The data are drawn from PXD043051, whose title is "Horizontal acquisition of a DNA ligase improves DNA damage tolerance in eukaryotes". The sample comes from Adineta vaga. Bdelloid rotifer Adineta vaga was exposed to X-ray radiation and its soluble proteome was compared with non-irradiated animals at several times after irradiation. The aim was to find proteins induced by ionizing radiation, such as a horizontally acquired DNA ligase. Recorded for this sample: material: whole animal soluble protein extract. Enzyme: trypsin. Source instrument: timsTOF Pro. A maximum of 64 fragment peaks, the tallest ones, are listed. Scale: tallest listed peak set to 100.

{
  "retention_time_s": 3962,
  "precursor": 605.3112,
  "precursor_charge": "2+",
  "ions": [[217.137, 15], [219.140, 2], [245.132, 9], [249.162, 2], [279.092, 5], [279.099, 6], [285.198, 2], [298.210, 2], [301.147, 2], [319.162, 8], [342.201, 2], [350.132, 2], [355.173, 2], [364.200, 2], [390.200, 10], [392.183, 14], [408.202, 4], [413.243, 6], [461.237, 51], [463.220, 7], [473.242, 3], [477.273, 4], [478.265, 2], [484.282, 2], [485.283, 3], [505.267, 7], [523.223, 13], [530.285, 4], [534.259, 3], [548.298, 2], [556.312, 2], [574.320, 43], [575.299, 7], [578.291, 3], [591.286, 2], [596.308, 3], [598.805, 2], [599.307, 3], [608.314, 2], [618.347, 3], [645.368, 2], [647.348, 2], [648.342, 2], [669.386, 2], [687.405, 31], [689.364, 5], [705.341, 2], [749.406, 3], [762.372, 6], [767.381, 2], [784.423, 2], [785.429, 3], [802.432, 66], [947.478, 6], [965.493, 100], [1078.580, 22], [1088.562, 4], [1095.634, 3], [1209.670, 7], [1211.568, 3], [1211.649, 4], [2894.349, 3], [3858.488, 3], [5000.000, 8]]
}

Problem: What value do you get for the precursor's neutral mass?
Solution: It is 1208.608 Da, since (m/z − 1.00728) × 2 gives that value.

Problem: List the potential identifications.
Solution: MLYDILAADGK
Conf.: confident

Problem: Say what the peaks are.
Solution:
m/z 217.137: a2
m/z 245.132: b2
m/z 279.099: internal YD
m/z 319.162: y3
m/z 342.201: internal DIL
m/z 390.200: y4
m/z 392.183: internal LYD
m/z 413.243: internal DILA
m/z 461.237: y5
m/z 505.267: internal LYDI
m/z 523.223: b4
m/z 556.312: y6-18
m/z 574.320: y6
m/z 596.308: prec-18(2+)
m/z 687.405: y7
m/z 784.423: y8-18
m/z 802.432: y8
m/z 947.478: y9-18
m/z 965.493: y9
m/z 1078.580: y10

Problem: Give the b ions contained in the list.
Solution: b2 and b4.

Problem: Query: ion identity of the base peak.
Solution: At m/z 965.493: y9, corresponding to the last 9 residues (YDILAADGK), charge 1+.